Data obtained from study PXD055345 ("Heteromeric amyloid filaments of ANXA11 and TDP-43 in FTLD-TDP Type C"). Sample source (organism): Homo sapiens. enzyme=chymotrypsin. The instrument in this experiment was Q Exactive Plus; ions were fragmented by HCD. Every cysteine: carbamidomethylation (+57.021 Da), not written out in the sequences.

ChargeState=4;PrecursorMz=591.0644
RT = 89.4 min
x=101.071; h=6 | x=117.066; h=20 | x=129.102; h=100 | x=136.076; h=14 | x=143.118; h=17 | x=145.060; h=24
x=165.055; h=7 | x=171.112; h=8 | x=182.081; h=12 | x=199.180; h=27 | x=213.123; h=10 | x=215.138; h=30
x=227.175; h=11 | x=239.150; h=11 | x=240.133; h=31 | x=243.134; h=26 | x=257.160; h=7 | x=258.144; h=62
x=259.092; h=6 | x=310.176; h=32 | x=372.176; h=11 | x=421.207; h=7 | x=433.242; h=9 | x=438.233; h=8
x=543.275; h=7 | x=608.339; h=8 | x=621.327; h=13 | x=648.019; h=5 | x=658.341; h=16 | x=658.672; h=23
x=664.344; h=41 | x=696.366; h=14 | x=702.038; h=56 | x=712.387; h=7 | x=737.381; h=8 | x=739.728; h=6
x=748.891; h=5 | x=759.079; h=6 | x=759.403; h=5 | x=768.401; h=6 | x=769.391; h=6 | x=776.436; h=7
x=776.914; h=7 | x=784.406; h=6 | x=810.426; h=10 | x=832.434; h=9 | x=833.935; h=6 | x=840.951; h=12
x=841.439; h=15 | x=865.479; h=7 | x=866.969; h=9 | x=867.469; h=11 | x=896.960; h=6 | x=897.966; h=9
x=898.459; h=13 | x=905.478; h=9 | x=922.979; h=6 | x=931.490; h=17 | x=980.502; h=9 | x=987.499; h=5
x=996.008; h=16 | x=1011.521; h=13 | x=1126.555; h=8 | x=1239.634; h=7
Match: SGLLEELARNGQIDKEAVQKY, probability 0.99
PTMs: none | Elemental formula: C102H169N29O35 | Protein match: ATP-dependent 6-phosphofructokinase, platelet type (PFKP, Q01813) | Location: 142-162 | Protein's organism: Homo sapiens | Measured neutral mass: 2360.228 Da | Order taken from the database: S1-G2, A8-I13, A17-V18
Peak labels:
y1 182.081
y2 310.176
y3 438.233
y5 608.339
y6 737.381
y7 865.479
y7++ 433.242
y8 980.502
y14++ 810.426
y15++ 866.969
y16++ 931.490
y16+++ 621.327
y17++ 996.008
y17+++ 664.344
y18+++ 702.038
y19+++ 739.728
b2 145.060
b3 258.144
b14++ 748.891
y3-NH3 421.207
y16-NH3++ 922.979
y17-NH3++ 987.499
b3-H2O 240.133
a2 117.066
int. GL-CO 143.118
int. GL 171.112
int. LL-CO 199.180
int. LE-CO 215.138
int. LL 227.175
int. LE 243.134
int. QK 257.160
int. EE 259.092
int. LEE 372.176
imm(Q) 101.071
imm(Y) 136.076
y15++ M+1 867.469